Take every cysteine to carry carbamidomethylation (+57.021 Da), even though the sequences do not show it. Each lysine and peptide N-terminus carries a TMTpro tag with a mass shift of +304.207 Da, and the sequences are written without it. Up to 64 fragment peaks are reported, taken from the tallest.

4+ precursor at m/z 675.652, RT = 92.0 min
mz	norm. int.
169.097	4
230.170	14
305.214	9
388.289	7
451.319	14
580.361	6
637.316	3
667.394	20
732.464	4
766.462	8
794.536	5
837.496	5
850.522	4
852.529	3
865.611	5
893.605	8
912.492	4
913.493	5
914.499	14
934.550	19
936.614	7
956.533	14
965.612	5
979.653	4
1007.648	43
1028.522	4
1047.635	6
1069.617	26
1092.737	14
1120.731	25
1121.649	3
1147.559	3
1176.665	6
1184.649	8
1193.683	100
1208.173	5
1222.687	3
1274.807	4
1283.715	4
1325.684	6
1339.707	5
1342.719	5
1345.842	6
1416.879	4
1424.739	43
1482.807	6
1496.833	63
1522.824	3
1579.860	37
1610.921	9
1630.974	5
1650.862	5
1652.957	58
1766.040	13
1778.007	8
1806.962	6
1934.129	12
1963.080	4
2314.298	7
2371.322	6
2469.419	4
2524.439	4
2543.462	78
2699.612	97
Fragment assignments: 451.32 (y1 +K), 580.36 (y2 +E), 667.39 (y3 +S), 766.46 (y4 +V), 837.50 (y5 +A), 934.55 (y6 +P), 1047.64 (y7 +L), 1184.65 (y8 +D(na)), 1283.72 (y9 +V), 1482.81 (y12 +GAA), 1579.86 (y13 +P), 1963.08 (y17), 794.54 (b2 +KG), 893.61 (b3 +V), 1007.65 (b4 +N), 1120.73 (b5 +L), 1274.81 (b7 +PG), 1345.84 (b8 +A), 1416.88 (b9 +A), 1652.96 (b11 +VD(na)), 1766.04 (b12 +L), 1934.13 (b14 +PA), 865.61 (a3), 979.65 (a4), 1092.74 (a5), 305.21 (cleaved tag)
Putative peptide: KGVNLPGAAVDLPAVSEK and a sodium ion in place of a proton (+21.982 Da), position not fixed by the fragments (probable)
Source protein: Pyruvate kinase PKM (Pkm, P52480)
Position in protein: 207-224
Species: Mus musculus
Observed mass: 2698.579 Da

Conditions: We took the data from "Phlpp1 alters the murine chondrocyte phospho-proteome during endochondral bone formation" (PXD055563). Species of origin: Mus musculus. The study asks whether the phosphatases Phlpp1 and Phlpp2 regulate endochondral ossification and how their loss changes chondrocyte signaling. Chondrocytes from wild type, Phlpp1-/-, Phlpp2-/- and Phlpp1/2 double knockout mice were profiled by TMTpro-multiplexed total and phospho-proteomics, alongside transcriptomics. Sample conditions: material: chondrocytes; extract: total protein (unenriched); fraction: 01. Digested with trypsin. The spectra were recorded on Orbitrap Fusion Lumos.